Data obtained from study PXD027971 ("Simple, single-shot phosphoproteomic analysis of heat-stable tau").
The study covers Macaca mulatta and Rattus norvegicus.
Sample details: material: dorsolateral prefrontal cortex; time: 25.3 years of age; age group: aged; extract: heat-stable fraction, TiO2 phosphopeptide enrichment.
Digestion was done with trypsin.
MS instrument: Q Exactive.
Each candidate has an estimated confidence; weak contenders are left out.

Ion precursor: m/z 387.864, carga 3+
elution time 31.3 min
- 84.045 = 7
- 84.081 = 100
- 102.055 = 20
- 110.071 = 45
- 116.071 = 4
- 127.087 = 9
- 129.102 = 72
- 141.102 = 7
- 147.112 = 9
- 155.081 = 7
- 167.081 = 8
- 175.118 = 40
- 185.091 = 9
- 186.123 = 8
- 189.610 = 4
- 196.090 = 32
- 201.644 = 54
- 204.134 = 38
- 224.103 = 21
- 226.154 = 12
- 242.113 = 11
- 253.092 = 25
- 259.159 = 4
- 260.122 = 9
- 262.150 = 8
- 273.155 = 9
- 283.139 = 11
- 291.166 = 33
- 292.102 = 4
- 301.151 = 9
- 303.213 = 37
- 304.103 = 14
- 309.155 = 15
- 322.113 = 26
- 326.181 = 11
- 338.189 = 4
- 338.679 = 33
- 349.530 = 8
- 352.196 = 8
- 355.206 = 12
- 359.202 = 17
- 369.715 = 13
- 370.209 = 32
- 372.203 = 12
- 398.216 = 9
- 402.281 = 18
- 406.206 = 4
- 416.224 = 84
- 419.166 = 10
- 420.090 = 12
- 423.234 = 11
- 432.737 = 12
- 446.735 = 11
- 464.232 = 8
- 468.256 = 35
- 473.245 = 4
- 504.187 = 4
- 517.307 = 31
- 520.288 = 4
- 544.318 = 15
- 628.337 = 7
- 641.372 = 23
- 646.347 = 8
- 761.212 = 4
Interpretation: KAS(ph)GPPKGPSR
Probability correct: 99%
Modifications: phosphorylation on S3
Molecular formula: C46H81N16O17P
Calculated monoisotopic mass: 1160.5703 Da
Explained intensity: 39%
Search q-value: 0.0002
From protein: Cysteine-rich protein 2 (CRIP2, A0A1D5QHS1)
Species: Macaca mulatta
Measured neutral mass: 1160.570 Da
Fragment matches: 84.081 is immonium K-NH3, 175.118 is y1+, 224.103 is int GPS-H2O, 242.113 is int GPS, 262.150 is y2+, 326.181 is b4-H3PO4+, 355.206 is parent-H3PO4+++, 359.202 is y3+, 369.715 is y7++, 370.209 is int KGPS, 398.216 is y4-H2O+, 416.224 is y4+, 423.234 is b5-H3PO4+, 432.737 is y9-H3PO4++, 468.256 is y10-H3PO4++, 504.187 is b5-NH3+, 520.288 is b6-H3PO4+, 544.318 is y5+, 641.372 is y6+